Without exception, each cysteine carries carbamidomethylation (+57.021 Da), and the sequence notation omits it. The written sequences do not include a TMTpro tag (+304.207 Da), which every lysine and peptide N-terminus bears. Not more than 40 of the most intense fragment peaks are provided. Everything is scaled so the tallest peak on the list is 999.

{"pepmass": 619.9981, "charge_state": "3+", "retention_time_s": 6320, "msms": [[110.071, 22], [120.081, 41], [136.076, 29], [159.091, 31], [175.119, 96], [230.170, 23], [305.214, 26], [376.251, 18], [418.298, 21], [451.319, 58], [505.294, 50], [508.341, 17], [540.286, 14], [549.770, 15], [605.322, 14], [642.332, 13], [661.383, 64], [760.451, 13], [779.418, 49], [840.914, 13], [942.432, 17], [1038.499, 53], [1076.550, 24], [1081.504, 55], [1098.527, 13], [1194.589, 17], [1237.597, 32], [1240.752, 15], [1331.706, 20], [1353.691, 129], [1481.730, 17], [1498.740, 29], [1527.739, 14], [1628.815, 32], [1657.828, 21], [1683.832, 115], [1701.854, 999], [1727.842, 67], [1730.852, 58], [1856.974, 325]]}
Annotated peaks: y12+ (1353.69); y1+ (175.12); b4+ (661.38); y9-NH3+ (1081.50); b2+ (505.29); y6+ (779.42); immonium F (120.08); y11-NH3+ (1237.60); immonium W (159.09); tag ion (305.21); b1+ (376.25); y9++ (549.77); y9+ (1098.53); b5+ (760.45)
Hits:
1) AEVGVPAEFGIWTR + a sodium ion in place of a proton (+21.982 Da) (site open) 40%
Measured neutral mass: 1856.972 Da

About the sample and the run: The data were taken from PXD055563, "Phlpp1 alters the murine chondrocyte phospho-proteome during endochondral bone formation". The sample under study is from Mus musculus. The sample: material: chondrocytes; extract: total protein (unenriched); fraction: 05. Digestion protease: trypsin. MS/MS acquired on Orbitrap Fusion Lumos.